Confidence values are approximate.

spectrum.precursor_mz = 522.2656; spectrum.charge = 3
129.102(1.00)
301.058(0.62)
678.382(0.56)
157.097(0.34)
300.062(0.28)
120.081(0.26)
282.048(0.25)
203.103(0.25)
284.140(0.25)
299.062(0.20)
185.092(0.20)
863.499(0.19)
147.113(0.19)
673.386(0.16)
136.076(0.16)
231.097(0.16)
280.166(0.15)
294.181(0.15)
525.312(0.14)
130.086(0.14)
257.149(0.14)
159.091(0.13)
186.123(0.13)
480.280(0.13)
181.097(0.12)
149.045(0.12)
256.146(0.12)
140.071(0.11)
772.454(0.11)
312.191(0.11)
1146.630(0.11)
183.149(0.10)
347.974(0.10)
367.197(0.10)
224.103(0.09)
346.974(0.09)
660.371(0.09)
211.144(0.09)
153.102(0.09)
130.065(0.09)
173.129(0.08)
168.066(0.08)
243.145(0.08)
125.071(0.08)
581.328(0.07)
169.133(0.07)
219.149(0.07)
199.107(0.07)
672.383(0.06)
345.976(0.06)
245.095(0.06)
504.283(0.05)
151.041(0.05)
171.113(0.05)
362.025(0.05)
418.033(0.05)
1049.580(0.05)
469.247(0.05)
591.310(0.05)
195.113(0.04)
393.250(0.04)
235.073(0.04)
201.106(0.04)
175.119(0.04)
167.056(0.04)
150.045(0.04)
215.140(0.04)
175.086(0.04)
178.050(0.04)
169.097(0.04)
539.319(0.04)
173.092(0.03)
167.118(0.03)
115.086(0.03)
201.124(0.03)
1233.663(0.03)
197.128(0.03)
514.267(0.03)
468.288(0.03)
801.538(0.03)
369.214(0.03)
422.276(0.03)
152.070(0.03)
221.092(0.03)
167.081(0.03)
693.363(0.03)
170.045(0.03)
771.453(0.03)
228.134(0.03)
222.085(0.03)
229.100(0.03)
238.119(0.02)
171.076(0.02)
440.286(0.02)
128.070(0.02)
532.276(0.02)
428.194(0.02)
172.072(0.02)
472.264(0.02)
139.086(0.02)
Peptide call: SPM(+15.99)SPWGKPTLGYK (confidence 99%)
Modified residues: oxidation on M3 | Mass error: -0.4 ppm | Bonds covered: 10 of 13 | Taxon: Priestia megaterium | Observed mass: 1563.775 Da
Peak labels: 129.102 [y1-H2O], 678.382 [y6], 157.097 [a2], 185.092 [b2], 863.499 [y8], 147.113 [y1], 136.076 [Y immonium], 294.181 [internal PTL-H2O], 130.086 [y1-NH3], 159.091 [W immonium], 480.280 [y4], 312.191 [internal PTL], 1146.630 [y10], 367.197 [y3], 660.371 [y6-H2O], 581.328 [y5], 1049.580 [y9], 1233.663 [y11], 369.214 [internal PTLG], 167.081 [b2-H2O], 440.286 [internal KPTL], 532.276 [internal PTLGY], 428.194 [internal SPWG]

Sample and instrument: The origin of the sample is Priestia megaterium NBRC 15308 = ATCC 14581. Experimental condition: strain: NBRC 15308 (ATCC 14581). The digestion used trypsin. Recorded on Q Exactive.